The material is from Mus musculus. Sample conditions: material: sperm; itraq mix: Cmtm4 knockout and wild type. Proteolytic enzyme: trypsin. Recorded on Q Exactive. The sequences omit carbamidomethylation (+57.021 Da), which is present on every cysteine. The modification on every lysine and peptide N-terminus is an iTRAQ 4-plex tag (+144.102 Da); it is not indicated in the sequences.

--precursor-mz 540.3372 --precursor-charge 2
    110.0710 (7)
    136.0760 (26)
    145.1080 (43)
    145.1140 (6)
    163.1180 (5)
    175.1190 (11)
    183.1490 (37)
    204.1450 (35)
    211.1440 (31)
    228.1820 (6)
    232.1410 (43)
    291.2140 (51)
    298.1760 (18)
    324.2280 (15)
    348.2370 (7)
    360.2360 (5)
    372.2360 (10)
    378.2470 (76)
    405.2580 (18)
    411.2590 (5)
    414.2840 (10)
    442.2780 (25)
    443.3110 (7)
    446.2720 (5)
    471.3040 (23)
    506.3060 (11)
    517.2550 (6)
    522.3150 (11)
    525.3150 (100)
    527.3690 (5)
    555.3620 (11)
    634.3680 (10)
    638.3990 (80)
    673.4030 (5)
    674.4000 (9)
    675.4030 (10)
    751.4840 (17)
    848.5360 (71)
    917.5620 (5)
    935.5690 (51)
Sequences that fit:
#1 SPIIFSK [99%]
Mods: only the fixed ones; Chemical formula: C46[13C]6H86N10[15N]2O12; Calculated monoisotopic mass: 1078.6630 Da; Backbone bonds with an ion: 6 of 6; Protein match: Oxaloacetate tautomerase Fahd2a, mitochondrial (Fahd2a, Q3TC72); Location: 129-135; Species: Mus musculus; Measured neutral mass: 1078.660 Da
Ion assignments: 525.3150 is y3 | 638.3990 is y4 | 378.2470 is y2 | 848.5360 is y6 | 291.2140 is y1 | 145.1080 is tag ion | 232.1410 is b1 | 183.1490 is internal PI-CO | 204.1450 is a1 | 211.1440 is internal PI | 442.2780 is b3 | 751.4840 is y5 | 324.2280 is internal PII | 555.3620 is b4 | 414.2840 is a3 | 527.3690 is a4 | 360.2360 is y2-H2O